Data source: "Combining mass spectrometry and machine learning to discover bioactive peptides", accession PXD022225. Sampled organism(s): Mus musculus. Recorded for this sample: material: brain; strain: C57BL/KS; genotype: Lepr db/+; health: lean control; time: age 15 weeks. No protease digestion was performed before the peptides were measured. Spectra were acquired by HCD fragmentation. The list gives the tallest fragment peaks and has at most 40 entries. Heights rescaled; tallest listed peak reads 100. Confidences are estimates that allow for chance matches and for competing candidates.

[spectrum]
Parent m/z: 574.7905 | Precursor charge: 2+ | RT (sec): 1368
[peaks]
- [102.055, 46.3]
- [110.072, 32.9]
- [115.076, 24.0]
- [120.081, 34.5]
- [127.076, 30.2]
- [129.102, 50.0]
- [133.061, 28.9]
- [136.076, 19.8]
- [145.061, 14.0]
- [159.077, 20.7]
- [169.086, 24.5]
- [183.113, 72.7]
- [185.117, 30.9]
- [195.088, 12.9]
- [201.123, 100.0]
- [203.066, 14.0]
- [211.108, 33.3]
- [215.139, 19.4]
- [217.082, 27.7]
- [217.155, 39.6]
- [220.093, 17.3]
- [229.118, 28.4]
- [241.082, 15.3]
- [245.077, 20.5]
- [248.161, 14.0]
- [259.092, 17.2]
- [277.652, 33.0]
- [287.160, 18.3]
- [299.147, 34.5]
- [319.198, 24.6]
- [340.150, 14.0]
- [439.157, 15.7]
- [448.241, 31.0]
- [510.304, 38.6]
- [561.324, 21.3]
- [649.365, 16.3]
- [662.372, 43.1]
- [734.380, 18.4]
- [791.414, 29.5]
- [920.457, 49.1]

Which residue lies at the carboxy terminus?
Lysine, symbol K.

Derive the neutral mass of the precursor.
1147.566 Da, calculated as (m/z − 1.00728) × 2.

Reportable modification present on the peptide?
No modification to report.

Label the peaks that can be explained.
mz,ion
201.123,a2
129.102,y1-H2O
920.457,y8
102.055,a1
662.372,y6
211.108,b2-H2O
448.241,y4
791.414,y7
229.118,b2
319.198,y3
561.324,y5
340.150,b3-H2O
248.161,y2

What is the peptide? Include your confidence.
EVEETIEATK [confident, 99%]